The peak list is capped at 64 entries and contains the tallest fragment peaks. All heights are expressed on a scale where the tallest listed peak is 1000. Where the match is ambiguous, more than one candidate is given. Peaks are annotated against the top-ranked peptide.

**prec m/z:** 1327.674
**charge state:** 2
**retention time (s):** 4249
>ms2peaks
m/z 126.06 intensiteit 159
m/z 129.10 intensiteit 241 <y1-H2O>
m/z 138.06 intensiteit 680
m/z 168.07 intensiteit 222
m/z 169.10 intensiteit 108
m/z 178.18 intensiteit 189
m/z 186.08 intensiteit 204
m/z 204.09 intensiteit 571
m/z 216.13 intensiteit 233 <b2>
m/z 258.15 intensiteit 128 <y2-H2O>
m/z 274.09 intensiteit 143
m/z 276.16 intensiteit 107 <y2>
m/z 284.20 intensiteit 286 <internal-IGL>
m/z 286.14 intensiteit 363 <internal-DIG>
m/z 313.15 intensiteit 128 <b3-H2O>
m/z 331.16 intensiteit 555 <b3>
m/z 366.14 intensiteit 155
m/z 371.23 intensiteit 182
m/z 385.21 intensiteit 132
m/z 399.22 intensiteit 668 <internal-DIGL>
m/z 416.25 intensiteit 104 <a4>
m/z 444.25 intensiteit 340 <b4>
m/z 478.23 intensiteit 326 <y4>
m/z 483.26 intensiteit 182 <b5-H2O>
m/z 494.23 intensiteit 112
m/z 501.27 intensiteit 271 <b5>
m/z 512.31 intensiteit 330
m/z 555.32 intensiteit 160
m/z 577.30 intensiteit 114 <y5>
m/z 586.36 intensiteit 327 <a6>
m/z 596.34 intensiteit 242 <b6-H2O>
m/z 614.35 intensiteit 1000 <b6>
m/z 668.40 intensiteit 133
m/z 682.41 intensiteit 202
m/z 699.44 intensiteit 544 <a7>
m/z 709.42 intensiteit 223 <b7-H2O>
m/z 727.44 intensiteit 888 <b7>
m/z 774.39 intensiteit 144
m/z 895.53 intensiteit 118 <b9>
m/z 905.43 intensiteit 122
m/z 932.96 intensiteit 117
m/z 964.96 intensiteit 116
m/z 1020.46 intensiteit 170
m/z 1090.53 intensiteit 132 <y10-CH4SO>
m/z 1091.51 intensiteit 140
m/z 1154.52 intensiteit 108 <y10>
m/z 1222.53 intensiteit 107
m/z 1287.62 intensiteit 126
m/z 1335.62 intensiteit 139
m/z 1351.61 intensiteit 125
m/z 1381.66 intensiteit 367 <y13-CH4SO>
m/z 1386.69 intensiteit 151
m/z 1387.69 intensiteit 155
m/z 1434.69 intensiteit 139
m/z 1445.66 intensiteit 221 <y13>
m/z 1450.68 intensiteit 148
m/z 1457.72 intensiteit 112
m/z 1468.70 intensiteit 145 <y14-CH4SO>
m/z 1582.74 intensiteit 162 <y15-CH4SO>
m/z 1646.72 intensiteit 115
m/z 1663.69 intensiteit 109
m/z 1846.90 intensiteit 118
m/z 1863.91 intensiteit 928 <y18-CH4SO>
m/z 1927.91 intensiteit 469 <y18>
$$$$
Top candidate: SKDIGLIPAINSPGHM(+15.99)DAMLVAMEK
Certainty: 0.65
Could also be: SKDIGLIPAINSPGHMDAM(+15.99)LVAMEK (0.30)

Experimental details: Digestion was done with trypsin. Spectra were acquired by HCD fragmentation; the instrument was Orbitrap Fusion Lumos.